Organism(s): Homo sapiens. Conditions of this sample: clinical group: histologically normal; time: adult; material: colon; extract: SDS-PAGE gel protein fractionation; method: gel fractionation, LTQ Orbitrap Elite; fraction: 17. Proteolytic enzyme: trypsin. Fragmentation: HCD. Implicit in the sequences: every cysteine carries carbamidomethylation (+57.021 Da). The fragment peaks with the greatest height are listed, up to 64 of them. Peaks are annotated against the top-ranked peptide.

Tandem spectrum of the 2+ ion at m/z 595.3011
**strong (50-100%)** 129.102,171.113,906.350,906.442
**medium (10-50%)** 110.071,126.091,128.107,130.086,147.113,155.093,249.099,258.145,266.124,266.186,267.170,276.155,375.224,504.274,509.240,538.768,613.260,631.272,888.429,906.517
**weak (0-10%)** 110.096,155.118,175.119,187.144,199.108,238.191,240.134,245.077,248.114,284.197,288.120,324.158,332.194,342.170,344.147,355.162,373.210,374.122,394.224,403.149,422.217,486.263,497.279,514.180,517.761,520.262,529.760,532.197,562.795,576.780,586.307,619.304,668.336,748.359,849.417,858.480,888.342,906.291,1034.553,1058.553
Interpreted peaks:
- y1 +K, 147.113
- y2 +E, 276.155
- y3 +V, 375.224
- y4 +E, 504.274
- y5 +D, 619.304
- y9(2+), 517.761
- b2 +[Acetyl]-LK, 284.197
- y1-H2O, 129.102
- y1-NH3, 130.086
- y2-H2O, 258.145
- y4-H2O, 486.263
- y9-NH3(2+), 509.240
- b2-H2O, 266.186
- b2-NH3, 267.170
- b6-H2O, 668.336
- a1, 128.107
- parent-H2O(2+), 586.307
- int GTE, 288.120
- int DEV, 344.147
- int EDE, 374.122
- int GTED, 403.149
Possible sequences:
- [Acetyl]-LKGTEDEVEK - near certain
Share of listed intensity explained: 37%
Bonds covered: 7 of 9
Protein: Tropomyosin beta chain (TPM2, P07951)
Position in protein: 50-59
Protein's organism: Homo sapiens
Precursor neutral mass: 1188.588 Da